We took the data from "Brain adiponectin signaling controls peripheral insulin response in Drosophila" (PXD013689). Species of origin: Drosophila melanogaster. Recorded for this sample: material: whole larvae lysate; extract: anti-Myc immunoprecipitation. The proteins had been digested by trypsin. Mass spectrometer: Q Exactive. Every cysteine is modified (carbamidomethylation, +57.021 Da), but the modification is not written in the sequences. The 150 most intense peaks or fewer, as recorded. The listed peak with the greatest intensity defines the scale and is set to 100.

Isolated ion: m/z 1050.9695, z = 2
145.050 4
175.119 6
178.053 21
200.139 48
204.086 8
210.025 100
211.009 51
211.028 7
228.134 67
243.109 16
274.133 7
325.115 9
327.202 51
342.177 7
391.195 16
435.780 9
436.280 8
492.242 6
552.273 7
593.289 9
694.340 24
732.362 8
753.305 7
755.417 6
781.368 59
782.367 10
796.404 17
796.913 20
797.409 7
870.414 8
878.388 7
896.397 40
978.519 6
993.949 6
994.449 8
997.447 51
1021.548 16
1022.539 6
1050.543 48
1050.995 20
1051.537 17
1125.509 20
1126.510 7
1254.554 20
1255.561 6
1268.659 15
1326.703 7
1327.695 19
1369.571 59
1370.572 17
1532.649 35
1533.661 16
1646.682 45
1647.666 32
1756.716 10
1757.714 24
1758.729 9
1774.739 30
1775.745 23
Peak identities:
| m/z | ion |
|---|---|
| 228.134 | b2 |
| 781.368 | y7 |
| 1369.571 | y12 |
| 327.202 | b3 |
| 997.447 | y9 |
| 200.139 | a2 |
| 1646.682 | y14 |
| 896.397 | y8 |
| 1532.649 | y13 |
| 1774.739 | y15 |
| 1757.714 | y15-NH3 |
| 694.340 | y6 |
| 1775.745 | y15 M+1 |
| 1125.509 | y10 |
| 1254.554 | y11 |
| 1370.572 | y12 M+1 |
| 1533.661 | y13 M+1 |
| 391.195 | y3 |
| 243.109 | int(QN) |
| 1756.716 | y15-H2O |
| 782.367 | y7 M+1 |
| 1758.729 | y15-NH3 M+1 |
| 593.289 | y5 |
| 732.362 | b6 |
| 994.449 | y17(2+) M+1 |
| 342.177 | int(VQN) |
| 878.388 | y8-H2O |
| 1126.510 | y10 M+1 |
| 552.273 | b5-NH3 |
| 492.242 | y4 |
| 1255.561 | y11 M+1 |
| 993.949 | y17(2+) |
| 175.119 | y1 |
Proposed sequence: NLVQNYDEQTN[+0.9840]STTTSER 99%
Monoisotopic mass: 2099.9243 Da | Error: +0.1 ppm | Matched intensity: 62% | Bond coverage: 16 of 17 | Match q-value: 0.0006 | Precursor neutral mass: 2099.924 Da